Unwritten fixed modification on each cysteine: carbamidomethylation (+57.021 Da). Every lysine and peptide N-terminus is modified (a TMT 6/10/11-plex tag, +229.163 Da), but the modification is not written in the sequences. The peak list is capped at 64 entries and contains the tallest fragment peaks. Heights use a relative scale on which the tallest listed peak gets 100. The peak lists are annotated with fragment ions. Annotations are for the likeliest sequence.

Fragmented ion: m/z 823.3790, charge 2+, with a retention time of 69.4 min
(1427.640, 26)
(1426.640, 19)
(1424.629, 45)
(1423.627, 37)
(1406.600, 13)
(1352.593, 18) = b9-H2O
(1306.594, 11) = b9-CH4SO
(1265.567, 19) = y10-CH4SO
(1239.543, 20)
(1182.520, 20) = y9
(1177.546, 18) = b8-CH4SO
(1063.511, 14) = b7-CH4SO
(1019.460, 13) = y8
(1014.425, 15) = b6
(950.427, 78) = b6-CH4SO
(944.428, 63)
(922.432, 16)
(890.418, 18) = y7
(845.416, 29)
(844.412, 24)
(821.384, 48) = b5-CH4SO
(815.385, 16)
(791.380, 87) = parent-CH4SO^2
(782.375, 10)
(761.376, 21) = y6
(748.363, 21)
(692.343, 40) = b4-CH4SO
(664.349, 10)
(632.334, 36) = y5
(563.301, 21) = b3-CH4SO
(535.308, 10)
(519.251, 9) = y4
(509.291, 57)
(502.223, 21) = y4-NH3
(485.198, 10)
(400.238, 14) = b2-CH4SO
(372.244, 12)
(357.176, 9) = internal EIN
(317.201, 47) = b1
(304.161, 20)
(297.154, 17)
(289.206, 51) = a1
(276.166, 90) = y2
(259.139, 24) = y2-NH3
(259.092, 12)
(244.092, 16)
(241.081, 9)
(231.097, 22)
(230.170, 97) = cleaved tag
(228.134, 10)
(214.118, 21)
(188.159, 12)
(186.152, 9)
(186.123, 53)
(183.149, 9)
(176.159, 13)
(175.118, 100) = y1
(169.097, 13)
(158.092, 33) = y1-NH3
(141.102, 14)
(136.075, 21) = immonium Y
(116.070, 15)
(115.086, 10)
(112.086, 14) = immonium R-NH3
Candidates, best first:
1. SM[Oxidation]YEEEINETR (confidence 0.99)
Modifications: oxidation on M2; Molecular formula: C65[13C]4H109N16[15N]O27S; Monoisotopic mass: 1644.7504 Da; Precursor error: -4.2 ppm; Source protein: Lamin-B1 (LMNB1, P20700); Protein positions: 210-220; Order taken from the database: N8-E9

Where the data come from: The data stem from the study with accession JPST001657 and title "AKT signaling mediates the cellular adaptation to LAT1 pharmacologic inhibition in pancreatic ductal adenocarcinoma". Source organism: Homo sapiens. Experimental condition: strain: MIA PaCa-2; material: cells. Proteolysis: trypsin. The instrument used was Q Exactive.